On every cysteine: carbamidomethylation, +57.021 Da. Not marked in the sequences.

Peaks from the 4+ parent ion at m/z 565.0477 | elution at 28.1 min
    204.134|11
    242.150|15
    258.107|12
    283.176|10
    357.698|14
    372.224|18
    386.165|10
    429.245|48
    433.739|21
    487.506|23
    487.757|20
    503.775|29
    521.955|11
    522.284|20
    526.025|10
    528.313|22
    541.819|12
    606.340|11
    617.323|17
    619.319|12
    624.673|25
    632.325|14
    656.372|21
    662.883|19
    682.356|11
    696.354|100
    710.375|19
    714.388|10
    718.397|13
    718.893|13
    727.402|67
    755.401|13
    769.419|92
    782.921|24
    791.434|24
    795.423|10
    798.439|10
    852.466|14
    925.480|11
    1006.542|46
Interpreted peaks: 204.134: y2 +GK, 372.224: y4 +PA, 429.245: y5 +G, 528.313: y6 +V, 656.372: y8 +GA, 769.419: y9 +P[Oxidation], 433.739: y10^2 +P, 795.423: y18^2, 624.673: y21^3 +PGK, 710.375: y24^3 +AGE, 386.165: b5, 619.319: b14^2, 696.354: b16^2 +PG, 258.107: int AGE, 283.176: int PGK
Best candidate: GAAGEPGKAGERGVPGPP[Oxidation]GAVGPAGK
Probability correct: 40%

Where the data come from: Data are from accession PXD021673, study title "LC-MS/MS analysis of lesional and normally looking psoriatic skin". Species of origin: Homo sapiens. Conditions of this sample: material: healthy skin; clinical group: healthy volunteer. Digestion was done with trypsin. Note that the data were acquired on Q Exactive with HCD fragmentation.